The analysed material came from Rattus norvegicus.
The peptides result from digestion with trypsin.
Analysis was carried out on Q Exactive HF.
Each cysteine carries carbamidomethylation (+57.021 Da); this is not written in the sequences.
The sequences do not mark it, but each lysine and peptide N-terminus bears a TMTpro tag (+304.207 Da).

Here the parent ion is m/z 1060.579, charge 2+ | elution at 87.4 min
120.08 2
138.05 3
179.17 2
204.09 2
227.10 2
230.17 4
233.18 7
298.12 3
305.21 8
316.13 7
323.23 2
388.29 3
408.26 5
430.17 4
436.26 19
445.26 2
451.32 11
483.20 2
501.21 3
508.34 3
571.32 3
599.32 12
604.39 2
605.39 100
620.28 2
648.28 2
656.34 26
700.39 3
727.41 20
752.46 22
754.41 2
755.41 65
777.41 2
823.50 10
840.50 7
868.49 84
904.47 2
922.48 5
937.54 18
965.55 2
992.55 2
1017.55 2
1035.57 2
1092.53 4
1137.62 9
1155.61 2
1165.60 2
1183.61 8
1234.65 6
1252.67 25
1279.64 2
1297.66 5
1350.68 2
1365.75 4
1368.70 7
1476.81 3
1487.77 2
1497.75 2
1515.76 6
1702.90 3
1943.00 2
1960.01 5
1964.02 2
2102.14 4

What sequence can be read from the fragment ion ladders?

Charge 2+ and m/z 1060.579 put the neutral mass of the precursor at 2119.143 Da.

Beginning at water plus a proton (19.018), read the y ions from the C-terminus:
y1 451.32: +432.30 = K(+304.21)
y2 508.34: +57.02 = G
y3 605.39: +97.05 = P
y4 752.46: +147.07 = F
y5 823.50: +71.04 = A
y6 937.54: +114.04 = N
y? 1155.61: +218.07 = tentatively A + M(+15.99), or M + S, order unknown
y? 1252.67: +97.06 = P
y? 1365.75: +113.08 = L/I
Beyond the last y ion, up to the whole peptide (MH+): 754.40 = a gap of unknown composition

b series, read from the N-terminus, beginning at a proton (1.007):
b1 436.26: +435.25 = M with the terminal +304.21
b2 599.32: +163.06 = Y
b3 656.34: +57.02 = G
b4 755.41: +99.07 = V
b5 868.49: +113.08 = L/I
b6 965.55: +97.06 = P
b? 1183.61: +218.06 = tentatively A + M(+15.99), or M + S, order unknown
b? 1297.66: +114.05 = N
b? 1368.70: +71.04 = A
b? 1515.76: +147.06 = F
MH+ less water exceeds the last b ion by 586.38, corresponding to a gap of unknown composition

From these steps alone: MYGVLP(218.06 Da)NAFPGK. Leu and Ile weigh the same, so both are written L.

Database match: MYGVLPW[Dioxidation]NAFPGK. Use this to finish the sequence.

Gap 218.06 -> W[Dioxidation] (218.069)
The peptide's calculated mass is 2119.142 Da.

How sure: probable, 90%
Peak annotations:
  605.39 y3
  868.49 b5
  755.41 b4
  656.34 b3
  1252.67 y8
  752.46 y4
  727.41 a4
  436.26 b1
  937.54 y6
  599.32 b2
  451.32 y1
  823.50 y5
  1183.61 b7
  305.21 cleaved tag
  1368.70 b9
  840.50 a5
  316.13 internal PW[Dioxidation]
  1515.76 b10
  408.26 a1
  1297.66 b8
  430.17 internal PW[Dioxidation]N
  1365.75 y9
  508.34 y2
  571.32 a2
  501.21 internal PW[Dioxidation]NA
  648.28 internal PW[Dioxidation]NAF
  965.55 b6
  1155.61 y7
  1350.68 b9-H2O
  1165.60 b7-H2O
  1487.77 a10
  120.08 imm(F)
  1279.64 b8-H2O
  1497.75 b10-H2O